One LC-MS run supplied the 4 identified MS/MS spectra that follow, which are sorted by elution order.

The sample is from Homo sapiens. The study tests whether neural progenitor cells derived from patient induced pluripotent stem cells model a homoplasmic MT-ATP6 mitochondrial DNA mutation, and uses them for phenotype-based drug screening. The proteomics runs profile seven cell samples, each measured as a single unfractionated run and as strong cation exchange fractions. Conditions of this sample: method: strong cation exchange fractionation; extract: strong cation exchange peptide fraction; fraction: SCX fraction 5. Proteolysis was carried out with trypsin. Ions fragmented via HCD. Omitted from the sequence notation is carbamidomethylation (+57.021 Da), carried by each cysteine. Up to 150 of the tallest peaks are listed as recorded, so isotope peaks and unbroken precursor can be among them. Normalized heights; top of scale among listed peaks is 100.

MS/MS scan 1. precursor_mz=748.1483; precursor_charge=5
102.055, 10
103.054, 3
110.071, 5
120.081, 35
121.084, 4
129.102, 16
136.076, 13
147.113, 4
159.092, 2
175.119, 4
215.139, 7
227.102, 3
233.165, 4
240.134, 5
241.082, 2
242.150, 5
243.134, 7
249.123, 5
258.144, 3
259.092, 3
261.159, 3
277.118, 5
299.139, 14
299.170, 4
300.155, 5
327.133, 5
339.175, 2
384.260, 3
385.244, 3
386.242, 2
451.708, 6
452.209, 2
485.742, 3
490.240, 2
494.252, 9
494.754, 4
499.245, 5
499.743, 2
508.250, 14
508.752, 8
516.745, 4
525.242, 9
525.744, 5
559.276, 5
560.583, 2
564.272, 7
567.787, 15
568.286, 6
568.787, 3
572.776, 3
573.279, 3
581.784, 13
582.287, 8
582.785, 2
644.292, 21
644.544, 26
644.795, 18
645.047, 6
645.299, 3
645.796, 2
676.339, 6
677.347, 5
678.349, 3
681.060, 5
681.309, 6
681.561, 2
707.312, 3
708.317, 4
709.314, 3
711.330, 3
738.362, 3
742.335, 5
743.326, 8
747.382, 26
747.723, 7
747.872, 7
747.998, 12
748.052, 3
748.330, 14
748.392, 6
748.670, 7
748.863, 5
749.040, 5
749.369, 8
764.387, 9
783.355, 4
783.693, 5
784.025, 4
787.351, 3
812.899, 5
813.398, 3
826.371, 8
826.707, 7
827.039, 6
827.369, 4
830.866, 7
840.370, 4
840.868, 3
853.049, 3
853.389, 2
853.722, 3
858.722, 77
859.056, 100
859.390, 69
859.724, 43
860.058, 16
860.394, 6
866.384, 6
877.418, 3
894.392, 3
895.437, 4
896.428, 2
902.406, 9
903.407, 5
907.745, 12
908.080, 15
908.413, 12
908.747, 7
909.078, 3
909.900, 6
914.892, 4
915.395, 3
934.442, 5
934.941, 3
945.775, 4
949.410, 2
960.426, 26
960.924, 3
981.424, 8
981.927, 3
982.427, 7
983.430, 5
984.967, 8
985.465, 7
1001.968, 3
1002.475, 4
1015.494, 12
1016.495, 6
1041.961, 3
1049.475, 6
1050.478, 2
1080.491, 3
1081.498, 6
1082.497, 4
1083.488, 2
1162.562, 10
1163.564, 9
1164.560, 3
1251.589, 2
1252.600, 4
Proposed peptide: KEKEEEELFPESERPEMLSEQEHMSISGSSAR picked at isotope +1
Certainty: fairly high
Peak identities: y1 (175.119), y6 (564.272), y8 (764.387), y9 (895.437), y10 2+ (516.745), y19 3+ (711.330), y21 3+ (783.355), y22 3+ (826.371), y23 3+ (858.722), y24 3+ (907.745), b2 (258.144), b3 (386.242), b7 (902.406), b7 2+ (451.708), b8 (1015.494), b8 2+ (508.250), b9 (1162.562), b9 2+ (581.784), y9-H2O (877.418), y16-H2O 2+ (866.384), b2-H2O (240.134), b8-H2O 2+ (499.245), b9-H2O 2+ (572.776), b16-H2O 2+ (984.967), EL-CO internal (215.139), PE internal (227.102), LF-CO internal (233.165), EE-H2O internal (241.082), EL internal (243.134), EE internal (259.092), LF internal (261.159), imm. E (102.055), imm. H (110.071), imm. F (120.081), imm. F 13C (121.084), b7 2+ 13C (452.209), b8-H2O 2+ 13C (499.743), b8 2+ 13C (508.752), b9-H2O 2+ 13C (573.279), b9 2+ 13C (582.287), b9 2+ 13C2 (582.785), y21 3+ 13C (783.693), y21 3+ 13C2 (784.025), y22 3+ 13C (826.707), y22 3+ 13C2 (827.039), y22 3+ 13C3 (827.369), y23 3+ 13C (859.056), y23 3+ 13C2 (859.390), y23 3+ 13C3 (859.724), b7 13C (903.407), y24 3+ 13C (908.080), y24 3+ 13C2 (908.413), y24 3+ 13C3 (908.747), b16-H2O 2+ 13C (985.465), b8 13C (1016.495), b9 13C (1163.564), b9 13C2 (1164.560)

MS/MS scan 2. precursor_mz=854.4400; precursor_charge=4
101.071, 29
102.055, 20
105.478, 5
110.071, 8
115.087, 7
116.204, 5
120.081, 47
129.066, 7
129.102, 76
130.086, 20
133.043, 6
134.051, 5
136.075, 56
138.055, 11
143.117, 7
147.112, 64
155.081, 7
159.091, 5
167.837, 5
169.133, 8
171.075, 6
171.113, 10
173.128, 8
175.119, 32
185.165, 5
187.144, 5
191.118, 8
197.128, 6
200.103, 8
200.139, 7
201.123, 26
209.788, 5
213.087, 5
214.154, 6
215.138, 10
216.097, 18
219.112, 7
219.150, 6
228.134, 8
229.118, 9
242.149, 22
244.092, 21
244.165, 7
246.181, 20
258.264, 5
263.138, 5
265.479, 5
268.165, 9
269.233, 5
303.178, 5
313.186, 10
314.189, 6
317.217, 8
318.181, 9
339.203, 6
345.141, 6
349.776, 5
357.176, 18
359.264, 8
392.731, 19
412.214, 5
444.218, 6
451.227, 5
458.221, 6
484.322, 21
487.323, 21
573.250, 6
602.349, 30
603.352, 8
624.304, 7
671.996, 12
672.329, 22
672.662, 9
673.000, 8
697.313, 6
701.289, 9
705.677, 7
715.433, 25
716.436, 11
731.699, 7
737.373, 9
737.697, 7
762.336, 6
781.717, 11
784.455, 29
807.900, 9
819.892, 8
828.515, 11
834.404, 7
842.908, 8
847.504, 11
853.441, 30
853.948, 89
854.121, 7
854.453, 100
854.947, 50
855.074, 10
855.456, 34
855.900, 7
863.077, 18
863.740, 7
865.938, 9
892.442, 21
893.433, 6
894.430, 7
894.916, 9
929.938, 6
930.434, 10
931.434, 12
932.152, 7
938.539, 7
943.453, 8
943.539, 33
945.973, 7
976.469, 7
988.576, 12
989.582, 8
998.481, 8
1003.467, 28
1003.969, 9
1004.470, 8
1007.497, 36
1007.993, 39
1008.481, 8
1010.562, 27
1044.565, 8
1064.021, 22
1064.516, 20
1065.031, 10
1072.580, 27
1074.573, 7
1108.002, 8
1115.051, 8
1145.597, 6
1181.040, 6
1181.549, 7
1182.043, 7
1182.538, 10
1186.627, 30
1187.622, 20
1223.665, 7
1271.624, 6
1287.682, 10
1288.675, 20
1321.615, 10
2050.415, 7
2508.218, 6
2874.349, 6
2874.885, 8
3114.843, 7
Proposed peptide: KTDKPRQEDKDDLDVTELTNEDLLDQLVK picked at isotope +1
Certainty: fairly high
Peak identities: y1 (147.112), y2 (246.181), y3 (359.264), y4 (487.323), y4 2+ (244.165), y5 (602.349), y6 (715.433), y7 (828.515), y8 (943.539), y9 (1072.580), y10 (1186.627), y11 (1287.682), b14 2+ (842.908), b15 2+ (892.442), b17 2+ (1007.497), b17 3+ (671.996), b18 2+ (1064.021), b25 3+ (976.469), y1-H2O (129.102), y1-NH3 (130.086), y22-H2O 2+ (1271.624), b4-H2O 2+ (228.134), b14-NH3 2+ (834.404), b17-H2O 2+ (998.481), TNE internal (345.141), LDQ internal (357.176), ELTN internal (458.221), imm. Q (101.071), imm. E (102.055), y5 13C (603.352), b17 3+ 13C (672.329), b17 3+ 13C2 (672.662), b17 3+ 13C3 (673.000), y6 13C (716.436), b17 2+ 13C (1007.993), b18 2+ 13C (1064.516), y10 13C (1187.622), y11 13C (1288.675)

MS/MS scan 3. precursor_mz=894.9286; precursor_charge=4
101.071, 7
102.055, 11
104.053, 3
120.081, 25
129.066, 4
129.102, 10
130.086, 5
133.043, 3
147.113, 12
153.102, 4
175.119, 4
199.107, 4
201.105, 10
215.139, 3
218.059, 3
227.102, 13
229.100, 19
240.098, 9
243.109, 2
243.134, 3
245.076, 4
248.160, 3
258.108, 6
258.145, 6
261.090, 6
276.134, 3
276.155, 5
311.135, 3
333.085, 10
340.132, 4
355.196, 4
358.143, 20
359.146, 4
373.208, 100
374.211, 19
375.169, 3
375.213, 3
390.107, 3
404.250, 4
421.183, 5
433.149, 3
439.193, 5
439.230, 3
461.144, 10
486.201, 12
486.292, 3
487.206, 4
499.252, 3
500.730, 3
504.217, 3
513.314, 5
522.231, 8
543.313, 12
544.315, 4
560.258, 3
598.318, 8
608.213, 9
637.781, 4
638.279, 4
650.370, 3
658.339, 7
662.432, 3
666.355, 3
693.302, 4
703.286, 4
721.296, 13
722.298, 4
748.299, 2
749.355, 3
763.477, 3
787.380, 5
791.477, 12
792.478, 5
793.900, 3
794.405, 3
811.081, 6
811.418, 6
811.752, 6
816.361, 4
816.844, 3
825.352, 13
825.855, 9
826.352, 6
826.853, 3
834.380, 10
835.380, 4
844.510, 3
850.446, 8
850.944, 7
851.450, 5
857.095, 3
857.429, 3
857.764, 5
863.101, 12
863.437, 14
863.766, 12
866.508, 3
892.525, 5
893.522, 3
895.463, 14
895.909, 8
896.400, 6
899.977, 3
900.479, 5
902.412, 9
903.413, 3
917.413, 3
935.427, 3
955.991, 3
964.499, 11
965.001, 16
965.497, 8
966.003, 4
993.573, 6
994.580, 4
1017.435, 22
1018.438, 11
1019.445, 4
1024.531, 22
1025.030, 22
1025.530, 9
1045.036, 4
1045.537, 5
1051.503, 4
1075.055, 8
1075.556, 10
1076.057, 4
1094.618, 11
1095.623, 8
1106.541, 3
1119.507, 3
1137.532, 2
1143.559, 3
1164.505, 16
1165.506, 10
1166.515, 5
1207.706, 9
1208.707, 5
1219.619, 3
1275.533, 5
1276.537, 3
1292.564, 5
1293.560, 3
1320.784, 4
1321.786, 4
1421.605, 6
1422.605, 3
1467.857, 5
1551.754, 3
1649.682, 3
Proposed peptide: CGDGAFLLTTTPRPVIVEPMEQFDDEDGLPEK
Certainty: high
Peak identities: y1 (147.113), y2 (276.155), y3 (373.208), y4 (486.292), y5 (543.313), y6 (658.339), y7 (787.380), y8 (902.412), y9 (1017.435), y10 (1164.505), y11 (1292.564), y12 (1421.605), y14 2+ (825.352), b2 (218.059), b3 (333.085), b4 (390.107), b5 (461.144), b6 (608.213), b7 (721.296), b8 (834.380), b9 (935.427), b11 (1137.532), b15 2+ (793.900), b16 2+ (850.446), b17 2+ (899.977), b18 2+ (964.499), y1-H2O (129.102), y1-NH3 (130.086), y2-H2O (258.145), y3-H2O (355.196), y11-NH3 (1275.533), y11-H2O 2+ (637.781), y14-NH3 2+ (816.844), b7-H2O (703.286), b9-H2O (917.413), b11-H2O (1119.507), a1 (133.043), a5 (433.149), a7 (693.302), GA internal (129.066), TP internal (199.107), PM-CO internal (201.105), LT internal (215.139), EP internal (227.102), PM internal (229.100), EQ-H2O internal (240.098), DE internal (245.076), EQ internal (258.108), ME internal (261.090), QF internal (276.134), EPM-H2O internal (340.132), EPM internal (358.143), PMEQ internal (486.201), PRPVIV internal (662.432), PMEQFD internal (748.299), imm. Q (101.071), imm. E (102.055), imm. M (104.053), imm. F (120.081), EPM internal 13C (359.146), y3 13C (374.211), y3 13C2 (375.213), PMEQ internal 13C (487.206), y5 13C (544.315), y11-H2O 2+ 13C (638.279), b7 13C (722.298), b15 2+ 13C (794.405), y14 2+ 13C (825.855), y14 2+ 13C2 (826.352), y14 2+ 13C3 (826.853), b8 13C (835.380), b16 2+ 13C (850.944), b16 2+ 13C2 (851.450), b17 2+ 13C (900.479), y8 13C (903.413), b18 2+ 13C (965.001), b18 2+ 13C2 (965.497), b18 2+ 13C3 (966.003), y9 13C (1018.438), y9 13C2 (1019.445), y10 13C (1165.506), y10 13C2 (1166.515), y11-NH3 13C (1276.537), y11 13C (1293.560), y12 13C (1422.605)

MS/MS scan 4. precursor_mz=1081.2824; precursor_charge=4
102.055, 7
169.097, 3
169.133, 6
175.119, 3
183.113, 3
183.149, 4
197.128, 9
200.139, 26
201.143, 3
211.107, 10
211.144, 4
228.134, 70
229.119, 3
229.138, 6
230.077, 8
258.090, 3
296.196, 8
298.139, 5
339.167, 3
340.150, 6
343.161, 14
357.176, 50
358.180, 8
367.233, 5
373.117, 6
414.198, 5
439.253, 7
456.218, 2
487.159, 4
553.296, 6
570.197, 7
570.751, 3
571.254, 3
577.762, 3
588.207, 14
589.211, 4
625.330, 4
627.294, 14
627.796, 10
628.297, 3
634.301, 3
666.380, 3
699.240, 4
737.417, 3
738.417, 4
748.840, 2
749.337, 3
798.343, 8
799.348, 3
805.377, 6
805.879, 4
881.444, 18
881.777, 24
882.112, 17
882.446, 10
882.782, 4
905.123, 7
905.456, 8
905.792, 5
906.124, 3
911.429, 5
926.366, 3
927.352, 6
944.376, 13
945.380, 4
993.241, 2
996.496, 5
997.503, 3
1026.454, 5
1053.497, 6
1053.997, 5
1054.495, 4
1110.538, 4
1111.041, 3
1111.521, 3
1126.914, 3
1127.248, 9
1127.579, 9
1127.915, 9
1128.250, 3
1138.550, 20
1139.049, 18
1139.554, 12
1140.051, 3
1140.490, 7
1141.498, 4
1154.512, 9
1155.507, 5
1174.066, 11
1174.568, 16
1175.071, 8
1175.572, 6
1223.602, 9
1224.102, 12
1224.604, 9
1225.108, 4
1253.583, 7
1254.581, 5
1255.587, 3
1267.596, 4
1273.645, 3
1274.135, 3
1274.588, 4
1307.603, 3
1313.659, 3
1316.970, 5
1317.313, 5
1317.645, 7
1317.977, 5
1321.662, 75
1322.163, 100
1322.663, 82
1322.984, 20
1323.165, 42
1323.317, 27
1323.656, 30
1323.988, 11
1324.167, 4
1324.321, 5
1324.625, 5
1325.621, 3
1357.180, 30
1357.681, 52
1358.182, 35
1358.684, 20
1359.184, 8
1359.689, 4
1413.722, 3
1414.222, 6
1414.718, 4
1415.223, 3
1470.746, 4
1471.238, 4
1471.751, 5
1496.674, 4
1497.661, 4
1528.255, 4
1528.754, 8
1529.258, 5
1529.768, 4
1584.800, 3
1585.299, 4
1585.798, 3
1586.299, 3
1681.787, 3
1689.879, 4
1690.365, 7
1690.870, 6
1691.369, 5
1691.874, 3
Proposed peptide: NLEPCDNTPIIDNIAPVVAGISTEEKEKYDEEISSLYR
Certainty: high
Peak identities: y1 (175.119), y5 (625.330), y6 (738.417), y8 (996.496), y9 (1111.521), y10 (1274.588), y17 2+ (1053.497), y19 2+ (1138.550), y20 2+ (1174.066), y21 2+ (1223.602), y23 2+ (1321.662), y23 3+ (881.444), y24 2+ (1357.180), y24 3+ (905.123), y25 2+ (1413.722), y26 2+ (1470.746), y27 2+ (1528.255), y28 2+ (1584.800), y30 2+ (1689.879), y30 3+ (1126.914), b2 (228.134), b3 (357.176), b8 (944.376), b10 (1154.512), b11 (1267.596), b13 (1496.674), b2-NH3 (211.107), b3-H2O (339.167), b3-NH3 (340.150), b8-H2O (926.366), b8-NH3 (927.352), a2 (200.139), AP internal (169.097), PV-CO internal (169.133), PI-CO internal (183.149), PV internal (197.128), PI internal (211.144), ID internal (229.119), DN internal (230.077), PC internal (258.090), PVV internal (296.196), IDN internal (343.161), APVV internal (367.233), PCD internal (373.117), DNIA internal (414.198), PIID internal (439.253), PCDN internal (487.159), PIIDN internal (553.296), PCDNT internal (588.207), PIIDNI internal (666.380), imm. E (102.055), a2 13C (201.143), b2 13C (229.138), b3 13C (358.180), PCDNT internal 13C (589.211), y23 3+ 13C (881.777), y23 3+ 13C2 (882.112), y23 3+ 13C3 (882.446), y24 3+ 13C (905.456), y24 3+ 13C2 (905.792), y24 3+ 13C3 (906.124), b8 13C (945.380), y8 13C (997.503), y17 2+ 13C (1053.997), y17 2+ 13C2 (1054.495), y30 3+ 13C (1127.248), y30 3+ 13C2 (1127.579), y30 3+ 13C3 (1127.915), y19 2+ 13C (1139.049), y19 2+ 13C2 (1139.554), y19 2+ 13C3 (1140.051), b10 13C (1155.507), y20 2+ 13C (1174.568), y20 2+ 13C2 (1175.071), y20 2+ 13C3 (1175.572), y21 2+ 13C (1224.102), y21 2+ 13C2 (1224.604), y21 2+ 13C3 (1225.108), y23 2+ 13C (1322.163), y23 2+ 13C2 (1322.663), y23 2+ 13C3 (1323.165), y24 2+ 13C (1357.681), y24 2+ 13C2 (1358.182), y24 2+ 13C3 (1358.684), y25 2+ 13C (1414.222), y25 2+ 13C2 (1414.718), y25 2+ 13C3 (1415.223), y26 2+ 13C (1471.238), y26 2+ 13C2 (1471.751), y27 2+ 13C (1528.754), y27 2+ 13C2 (1529.258), y27 2+ 13C3 (1529.768), y28 2+ 13C (1585.299), y28 2+ 13C2 (1585.798), y28 2+ 13C3 (1586.299)